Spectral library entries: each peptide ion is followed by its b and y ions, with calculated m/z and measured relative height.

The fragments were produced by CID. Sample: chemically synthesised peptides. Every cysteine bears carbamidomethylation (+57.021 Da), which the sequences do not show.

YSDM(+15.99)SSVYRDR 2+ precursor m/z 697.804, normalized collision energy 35
251.103 ... 1 b2
290.146 ... 3 y2
354.693 ... 1 y5^2+
366.130 ... 2 b3
398.209 ... 2 y6^2+
441.725 ... 3 y7^2+
446.247 ... 4 y3
513.165 ... 2 b4
515.243 ... 100 y8^2+
553.235 ... 1 b9^2+
572.756 ... 10 y9^2+
600.197 ... 1 b5
609.310 ... 2 y4
610.748 ... 1 b10^2+
616.272 ... 3 y10^2+
687.229 ... 1 b6
708.379 ... 1 y5
786.297 ... 1 b7
795.411 ... 1 y6
882.443 ... 1 y7
949.361 ... 1 b8
1105.462 ... 3 b9
1144.505 ... 1 y9
1220.489 ... 42 b10

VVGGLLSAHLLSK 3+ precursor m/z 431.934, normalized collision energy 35
147.113 ... 1 y1
199.144 ... 10 b2
234.145 ... 1 y2
256.166 ... 1 b3
299.190 ... 1 y5^2+
313.187 ... 1 b4
347.229 ... 1 y3
378.224 ... 1 y7^2+
417.745 ... 1 b9^2+
426.271 ... 1 b5
460.313 ... 1 y4
474.287 ... 1 b10^2+
491.308 ... 1 y9^2+
519.819 ... 1 y10^2+
530.829 ... 1 b11^2+
539.355 ... 1 b6
548.330 ... 100 y11^2+
574.345 ... 1 b12^2+
597.864 ... 9 y12^2+
668.409 ... 1 y6
755.441 ... 1 y7
868.525 ... 1 y8
947.567 ... 1 b10

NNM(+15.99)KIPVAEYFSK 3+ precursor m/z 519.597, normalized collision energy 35
147.113 ... 1 y1
191.110 ... 1 y3^2+
229.093 ... 6 b2
234.145 ... 3 y2
252.615 ... 2 b4^2+
272.642 ... 2 y4^2+
309.157 ... 6 b5^2+
337.163 ... 4 y5^2+
357.684 ... 23 b6^2+
372.682 ... 10 y6^2+
376.129 ... 6 b3
381.213 ... 6 y3
407.218 ... 40 b7^2+
422.216 ... 2 y7^2+
442.737 ... 11 b8^2+
470.742 ... 100 y8^2+
504.223 ... 19 b4
527.284 ... 3 y9^2+
544.277 ... 20 y4
588.790 ... 2 b10^2+
591.332 ... 11 y10^2+
617.308 ... 49 b5
662.324 ... 4 b11^2+
664.850 ... 44 y11^2+
673.319 ... 30 y5
705.840 ... 4 b12^2+
714.360 ... 9 b6
721.871 ... 10 y12^2+
744.356 ... 91 y6
813.429 ... 6 b7
843.425 ... 13 y7
884.466 ... 2 b8
940.477 ... 46 y8
1013.508 ... 1 b9
1176.572 ... 1 b10

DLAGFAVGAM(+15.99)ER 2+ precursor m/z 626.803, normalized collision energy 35
175.119 ... 1 y1
229.118 ... 5 b2
300.155 ... 4 b3
304.162 ... 4 y2
339.666 ... 1 y6^2+
357.177 ... 4 b4
375.184 ... 1 y7^2+
448.718 ... 1 y8^2+
451.197 ... 11 y3
477.229 ... 4 y9^2+
504.245 ... 24 b5
512.748 ... 24 y10^2+
522.234 ... 18 y4
569.290 ... 8 y11^2+
575.282 ... 26 b6
579.255 ... 100 y5
674.351 ... 59 b7
678.324 ... 44 y6
731.372 ... 13 b8
749.361 ... 49 y7
802.409 ... 9 b9
896.429 ... 11 y8
949.445 ... 4 b10
953.451 ... 18 y9
1024.488 ... 5 y10
1078.487 ... 4 b11
1137.572 ... 1 y11

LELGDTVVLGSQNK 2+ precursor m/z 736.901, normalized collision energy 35
243.134 ... 12 b2
261.156 ... 4 y2
356.218 ... 6 b3
373.214 ... 1 y7^2+
389.214 ... 4 y3
413.239 ... 2 b4
422.748 ... 1 y8^2+
473.272 ... 1 y9^2+
476.246 ... 26 y4
528.266 ... 12 b5
530.785 ... 1 y10^2+
533.268 ... 100 y5
559.296 ... 1 y11^2+
615.838 ... 55 y12^2+
629.314 ... 16 b6
646.352 ... 83 y6
680.359 ... 5 y13^2+
728.383 ... 31 b7
745.420 ... 74 y7
827.451 ... 40 b8
844.489 ... 27 y8
940.535 ... 44 b9
945.536 ... 26 y9
997.556 ... 15 b10
1060.563 ... 14 y10
1084.589 ... 6 b11
1117.585 ... 41 y11
1212.647 ... 6 b12
1230.669 ... 36 y12
1326.690 ... 5 b13
1359.711 ... 1 y13

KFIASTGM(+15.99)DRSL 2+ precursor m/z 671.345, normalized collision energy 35
219.134 ... 1 y2
276.171 ... 12 b2
353.200 ... 1 b7^2+
375.235 ... 29 y3
389.255 ... 17 b3
398.187 ... 1 y7^2+
460.292 ... 35 b4
477.221 ... 2 y9^2+
484.231 ... 1 b9^2+
490.262 ... 8 y4
533.763 ... 2 y10^2+
547.324 ... 13 b5
562.282 ... 15 b10^2+
605.798 ... 9 b11^2+
607.298 ... 11 y11^2+
637.297 ... 6 y5
648.372 ... 15 b6
694.319 ... 35 y6
705.393 ... 2 b7
795.367 ... 36 y7
852.428 ... 4 b8
882.399 ... 84 y8
953.436 ... 100 y9
967.455 ... 25 b9
1066.520 ... 82 y10
1123.556 ... 1 b10
1210.589 ... 1 b11
1213.588 ... 64 y11

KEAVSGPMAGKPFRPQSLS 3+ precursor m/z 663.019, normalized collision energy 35
219.134 ... 1 y2
258.145 ... 2 b2
306.166 ... 1 y3
329.182 ... 1 b3
335.182 ... 1 b7^2+
344.193 ... 1 y6^2+
417.727 ... 1 y7^2+
428.250 ... 4 b4
434.225 ... 1 y4
436.221 ... 1 b9^2+
464.731 ... 1 b10^2+
466.253 ... 6 y8^2+
515.282 ... 3 b5
528.779 ... 3 b11^2+
530.301 ... 2 y9^2+
531.277 ... 4 y5
558.812 ... 4 y10^2+
572.304 ... 4 b6
577.305 ... 3 b12^2+
594.330 ... 4 y11^2+
669.357 ... 1 b7
687.378 ... 2 y6
708.377 ... 2 y13^2+
728.890 ... 6 b14^2+
736.888 ... 8 y14^2+
777.417 ... 3 b15^2+
780.404 ... 28 y15^2+
800.397 ... 8 b8
829.938 ... 9 y16^2+
834.447 ... 4 y7
841.446 ... 3 b16^2+
865.456 ... 55 y17^2+
871.434 ... 13 b9
884.962 ... 3 b17^2+
928.456 ... 15 b10
929.978 ... 100 y18^2+
931.500 ... 89 y8
941.504 ... 6 b18^2+
1056.551 ... 4 b11
1059.595 ... 1 y9
1116.616 ... 3 y10
1153.603 ... 1 b12
1187.653 ... 1 y11
1300.672 ... 1 b13
1318.694 ... 1 y12
1415.746 ... 1 y13
1456.773 ... 1 b14
1472.768 ... 1 y14
1553.826 ... 1 b15
1559.800 ... 1 y15

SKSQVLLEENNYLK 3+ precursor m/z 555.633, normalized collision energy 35
212.134 ... 1 y3^2+
216.116 ... 16 b4^2+
216.134 ... 16 b2
260.197 ... 12 y2
265.650 ... 2 b5^2+
303.166 ... 1 b3
322.192 ... 28 b6^2+
326.177 ... 2 y5^2+
378.734 ... 48 b7^2+
390.698 ... 9 y6^2+
423.260 ... 11 y3
431.225 ... 7 b4
443.256 ... 37 b8^2+
455.219 ... 28 y7^2+
507.777 ... 33 b9^2+
511.761 ... 60 y8^2+
530.293 ... 46 b5
537.303 ... 17 y4
564.798 ... 1 b10^2+
568.303 ... 16 y9^2+
617.838 ... 8 y10^2+
621.820 ... 7 b11^2+
643.377 ... 66 b6
651.346 ... 42 y5
681.867 ... 1 y11^2+
703.352 ... 34 b12^2+
725.383 ... 8 y12^2+
756.461 ... 32 b7
759.894 ... 100 b13^2+
780.389 ... 64 y6
885.504 ... 12 b8
909.431 ... 66 y7
1014.547 ... 1 b9
1022.515 ... 25 y8
1128.589 ... 1 b10
1135.599 ... 2 y9
1234.668 ... 1 y10
1242.632 ... 1 b11

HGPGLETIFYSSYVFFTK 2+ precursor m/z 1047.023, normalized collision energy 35
349.162 ... 2 b4
395.229 ... 9 y3
462.246 ... 9 b5
476.748 ... 1 b9^2+
542.297 ... 27 y4
558.280 ... 2 b10^2+
571.282 ... 1 y9^2+
591.289 ... 16 b6
601.796 ... 1 b11^2+
641.366 ... 11 y5
644.816 ... 1 y10^2+
645.312 ... 3 b12^2+
692.336 ... 8 b7
701.358 ... 1 y11^2+
726.843 ... 2 b13^2+
751.882 ... 1 y12^2+
776.378 ... 6 b14^2+
804.429 ... 10 y6
805.420 ... 40 b8
816.403 ... 2 y13^2+
849.912 ... 4 b15^2+
891.461 ... 23 y7
901.456 ... 2 y15^2+
923.446 ... 2 b16^2+
949.982 ... 62 y16^2+
952.489 ... 31 b9
973.970 ... 4 b17^2+
978.493 ... 100 y8
1115.552 ... 22 b10
1141.556 ... 39 y9
1202.584 ... 10 b11
1288.625 ... 78 y10
1289.616 ... 57 b12
1401.709 ... 22 y11
1452.679 ... 11 b13
1502.757 ... 36 y12
1551.748 ... 36 b14
1631.799 ... 24 y13
1698.816 ... 23 b15
1744.883 ... 2 y14
1801.905 ... 4 y15
1845.885 ... 19 b16
1898.958 ... 20 y16
1946.932 ... 5 b17
1955.979 ... 4 y17

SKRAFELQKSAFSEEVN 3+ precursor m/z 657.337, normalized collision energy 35
216.134 ... 1 b2
222.140 ... 1 b4^2+
232.129 ... 1 y2
295.674 ... 1 b5^2+
360.195 ... 1 b6^2+
361.172 ... 1 y3
372.235 ... 1 b3
416.737 ... 2 b7^2+
443.272 ... 1 b4
480.767 ... 2 b8^2+
490.214 ... 1 y4
544.814 ... 6 b9^2+
577.246 ... 2 y5
588.330 ... 2 b10^2+
590.341 ... 2 b5
623.849 ... 10 b11^2+
626.314 ... 2 y11^2+
690.836 ... 1 y12^2+
697.383 ... 23 b12^2+
719.383 ... 2 b6
724.315 ... 1 y6
740.899 ... 9 b13^2+
764.370 ... 1 y13^2+
795.352 ... 1 y7
799.888 ... 1 y14^2+
805.420 ... 13 b14^2+
832.468 ... 2 b7
869.942 ... 100 b15^2+
882.384 ... 2 y8
919.476 ... 64 b16^2+
960.526 ... 1 b8
1010.479 ... 1 y9
1088.621 ... 1 b9
1138.537 ... 1 y10
1251.622 ... 1 y11

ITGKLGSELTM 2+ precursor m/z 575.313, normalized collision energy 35
215.139 ... 26 b2
251.106 ... 35 y2
257.173 ... 1 b5^2+
272.160 ... 1 b3
329.200 ... 1 b7^2+
364.190 ... 6 y3
393.721 ... 1 b8^2+
400.255 ... 14 b4
450.263 ... 13 b9^2+
468.247 ... 2 y9^2+
493.233 ... 5 y4
500.787 ... 98 b10^2+
513.340 ... 15 b5
518.771 ... 21 y10^2+
570.361 ... 1 b6
580.265 ... 2 y5
637.286 ... 8 y6
657.393 ... 9 b7
750.370 ... 15 y7
786.436 ... 34 b8
878.465 ... 3 y8
899.520 ... 83 b9
935.487 ... 100 y9
1000.567 ... 42 b10
1036.534 ... 20 y10

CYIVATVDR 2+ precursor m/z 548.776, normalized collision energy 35
175.119 ... 2 y1
281.153 ... 1 y5^2+
290.146 ... 5 y2
324.101 ... 39 b2
330.687 ... 1 y6^2+
387.229 ... 1 y7^2+
389.214 ... 9 y3
437.185 ... 65 b3
468.761 ... 1 y8^2+
490.262 ... 27 y4
536.254 ... 23 b4
561.299 ... 66 y5
607.291 ... 10 b5
660.367 ... 100 y6
708.339 ... 3 b6
773.452 ... 77 y7
807.407 ... 1 b7
922.434 ... 1 b8
936.515 ... 1 y8